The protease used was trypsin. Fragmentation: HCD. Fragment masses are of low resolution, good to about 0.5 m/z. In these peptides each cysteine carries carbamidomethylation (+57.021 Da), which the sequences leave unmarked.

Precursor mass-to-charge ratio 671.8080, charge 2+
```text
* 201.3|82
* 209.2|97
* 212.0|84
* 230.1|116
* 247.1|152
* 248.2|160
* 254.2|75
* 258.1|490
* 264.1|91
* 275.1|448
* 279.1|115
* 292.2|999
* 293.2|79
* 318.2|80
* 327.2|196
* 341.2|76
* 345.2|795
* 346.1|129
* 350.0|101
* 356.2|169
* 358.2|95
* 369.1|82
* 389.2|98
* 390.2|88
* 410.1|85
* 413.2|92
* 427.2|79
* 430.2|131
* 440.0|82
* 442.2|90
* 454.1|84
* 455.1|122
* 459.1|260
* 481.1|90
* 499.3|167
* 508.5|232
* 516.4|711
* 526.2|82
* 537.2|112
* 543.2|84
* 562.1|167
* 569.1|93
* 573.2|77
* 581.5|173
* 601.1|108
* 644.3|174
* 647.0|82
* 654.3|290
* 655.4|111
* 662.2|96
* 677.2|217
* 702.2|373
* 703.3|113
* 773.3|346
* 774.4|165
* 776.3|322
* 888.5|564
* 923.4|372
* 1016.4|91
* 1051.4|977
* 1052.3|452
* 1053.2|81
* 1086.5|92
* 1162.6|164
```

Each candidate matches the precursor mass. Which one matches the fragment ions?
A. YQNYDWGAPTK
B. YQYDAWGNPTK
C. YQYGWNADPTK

Option B.

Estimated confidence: almost certain, 99%
Peak annotations:
248.2,y2
345.2,y3
459.1,y4
516.4,y5
702.2,y6
773.3,y7
888.5,y8
1051.4,y9
526.2,y9^2
292.2,b2
455.1,b3
230.1,y2-H2O
327.2,y3-H2O
442.2,y4-NH3
1162.6,y10-NH3
275.1,b2-NH3
264.1,a2
427.2,a3
703.3,y6 M+1
774.4,y7 M+1
1052.3,y9 M+1